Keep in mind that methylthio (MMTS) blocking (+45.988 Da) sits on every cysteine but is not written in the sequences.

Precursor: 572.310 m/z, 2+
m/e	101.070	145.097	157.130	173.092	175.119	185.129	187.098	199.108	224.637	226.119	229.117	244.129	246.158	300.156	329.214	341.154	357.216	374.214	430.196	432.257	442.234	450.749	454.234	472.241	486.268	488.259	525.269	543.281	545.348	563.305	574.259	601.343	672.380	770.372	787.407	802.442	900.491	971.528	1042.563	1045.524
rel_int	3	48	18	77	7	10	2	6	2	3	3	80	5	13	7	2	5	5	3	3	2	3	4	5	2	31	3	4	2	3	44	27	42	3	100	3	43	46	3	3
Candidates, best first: {"TAALDAINQAR": "99%"}
Modifications: none | Molecular formula: C47H82N16O17 | Monoisotopic mass: 1142.6044 Da | Intensity explained: 86% | Bond coverage: 10 of 10 | Protein match: Venom allergen/ancylostoma secreted protein-like 1 isoform 2 (G4XWW4) | Location: 33-43 | Species: Heligmosomoides polygyrus | Order not fixed by the main ion series: none
Fragment ions: 101.070 = immonium Q, 145.097 = a(2), 173.092 = b(2), 175.119 = y(1), 185.129 = int AL, 226.119 = b(3)-H2O, 229.117 = int LD, 244.129 = b(3), 246.158 = y(2), 300.156 = int ALD, 357.216 = b(4), 374.214 = y(3), 442.234 = y(8)-NH3²⁺, 450.749 = y(8)²⁺, 454.234 = b(5)-H2O, 472.241 = b(5), 486.268 = y(9)²⁺, 488.259 = y(4), 525.269 = b(6)-H2O, 543.281 = b(6), 563.305 = p-H2O²⁺, 601.343 = y(5), 672.380 = y(6), 770.372 = y(7)-NH3, 787.407 = y(7), 900.491 = y(8), 971.528 = y(9), 1042.563 = y(10)

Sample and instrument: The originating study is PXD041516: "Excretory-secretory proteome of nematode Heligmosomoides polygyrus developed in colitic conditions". Material from Heligmosomoides polygyrus bakeri was analysed. Digestion: trypsin. MS instrument: LTQ Orbitrap Elite.